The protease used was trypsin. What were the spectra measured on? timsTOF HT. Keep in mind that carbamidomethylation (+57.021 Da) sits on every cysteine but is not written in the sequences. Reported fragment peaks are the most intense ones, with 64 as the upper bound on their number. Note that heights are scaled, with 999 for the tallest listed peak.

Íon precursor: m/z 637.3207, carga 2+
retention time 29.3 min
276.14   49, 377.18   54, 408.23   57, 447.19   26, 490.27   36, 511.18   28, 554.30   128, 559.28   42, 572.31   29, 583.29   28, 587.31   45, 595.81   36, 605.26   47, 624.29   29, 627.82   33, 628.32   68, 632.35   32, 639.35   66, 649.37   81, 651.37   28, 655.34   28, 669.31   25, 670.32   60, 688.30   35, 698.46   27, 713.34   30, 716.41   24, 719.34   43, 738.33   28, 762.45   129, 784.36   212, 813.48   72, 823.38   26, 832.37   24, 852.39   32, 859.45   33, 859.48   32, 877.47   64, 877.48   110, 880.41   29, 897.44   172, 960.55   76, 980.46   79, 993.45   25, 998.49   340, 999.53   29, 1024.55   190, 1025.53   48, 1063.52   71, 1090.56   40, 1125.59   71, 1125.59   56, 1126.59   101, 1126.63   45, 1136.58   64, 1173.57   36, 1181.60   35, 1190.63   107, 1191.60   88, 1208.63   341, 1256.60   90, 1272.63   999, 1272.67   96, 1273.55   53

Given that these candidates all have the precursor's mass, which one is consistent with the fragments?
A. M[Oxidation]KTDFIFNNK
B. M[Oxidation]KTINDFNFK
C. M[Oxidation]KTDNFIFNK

It's B: M[Oxidation]KTINDFNFK. b and y ions matched: 5 for A, 11 for B and 6 for C.

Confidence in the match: almost certain, 99%
Matched peaks:
m/z 998.49: y8
m/z 784.36: y6
m/z 897.44: y7
m/z 1126.59: y9
m/z 980.46: b8
m/z 1063.52: b9-CH4SO
m/z 628.32: parent-H2O^2
m/z 670.32: y5
m/z 408.23: y3
m/z 377.18: b3
m/z 276.14: b2
m/z 719.34: b6
m/z 490.27: b4
m/z 880.41: y7-NH3
m/z 655.34: b6-CH4SO
Probably co-isolated: M[Oxidation]TFDINM[Oxidation]IKK, 2+, precursor 636.82. Ions: b4 511.18, y5 649.37, y6 762.45, y7 877.48, y8 1024.55, y9 1125.59